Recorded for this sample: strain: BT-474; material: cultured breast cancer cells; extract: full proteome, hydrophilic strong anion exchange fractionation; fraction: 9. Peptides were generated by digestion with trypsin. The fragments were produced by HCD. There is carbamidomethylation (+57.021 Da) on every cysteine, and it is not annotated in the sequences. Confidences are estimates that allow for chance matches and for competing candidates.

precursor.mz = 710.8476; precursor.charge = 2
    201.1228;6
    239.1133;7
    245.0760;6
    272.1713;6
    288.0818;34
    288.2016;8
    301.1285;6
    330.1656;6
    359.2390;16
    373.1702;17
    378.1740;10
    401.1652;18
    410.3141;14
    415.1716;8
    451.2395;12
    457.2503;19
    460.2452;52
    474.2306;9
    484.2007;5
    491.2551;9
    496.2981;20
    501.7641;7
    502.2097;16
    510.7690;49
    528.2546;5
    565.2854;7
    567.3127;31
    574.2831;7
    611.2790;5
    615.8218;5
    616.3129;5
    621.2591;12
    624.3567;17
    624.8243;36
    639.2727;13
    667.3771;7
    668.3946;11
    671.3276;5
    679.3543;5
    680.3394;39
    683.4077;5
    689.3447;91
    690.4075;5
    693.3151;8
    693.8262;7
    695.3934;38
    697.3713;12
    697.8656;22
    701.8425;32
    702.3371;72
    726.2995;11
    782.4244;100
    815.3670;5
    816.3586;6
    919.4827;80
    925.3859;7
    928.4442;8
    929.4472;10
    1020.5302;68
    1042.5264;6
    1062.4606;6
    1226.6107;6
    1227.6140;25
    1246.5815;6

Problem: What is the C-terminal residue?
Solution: Arginine, i.e. R.

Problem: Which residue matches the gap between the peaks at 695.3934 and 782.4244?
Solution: Gap: 87.0310 | Match: serine (S) | Residue mass: 87.0320

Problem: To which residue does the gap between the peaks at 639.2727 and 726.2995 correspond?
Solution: The observed gap, 87.0268, agrees with the residue mass of serine (S), 87.0320.

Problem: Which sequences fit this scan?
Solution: (+43.01)-EDITHSAQHALR, near certain

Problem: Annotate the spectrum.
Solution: {"782.42": "y7", "919.48": "y8", "702.34": "precursor-NH3^2+", "1020.53": "y9", "460.25": "y8^2+", "510.77": "y9^2+", "695.39": "y6", "624.82": "y11^2+", "288.08": "b2", "701.84": "precursor-H2O^2+", "567.31": "y10^2+", "496.30": "y4", "401.17": "b3", "373.17": "a3", "624.36": "y5", "502.21": "b4", "359.24": "y3", "639.27": "b5", "451.24": "y8-H2O^2+", "621.26": "b5-H2O", "726.30": "b6", "288.20": "y2", "501.76": "y9-H2O^2+", "239.11": "internal TH", "1246.58": "b11", "330.17": "internal DIT", "1062.46": "b9", "615.82": "y11-H2O^2+", "484.20": "b4-H2O", "611.28": "a5", "616.31": "y11-NH3^2+"}

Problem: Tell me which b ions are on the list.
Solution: b2, b3, b4, b5, b6, b9 and b11.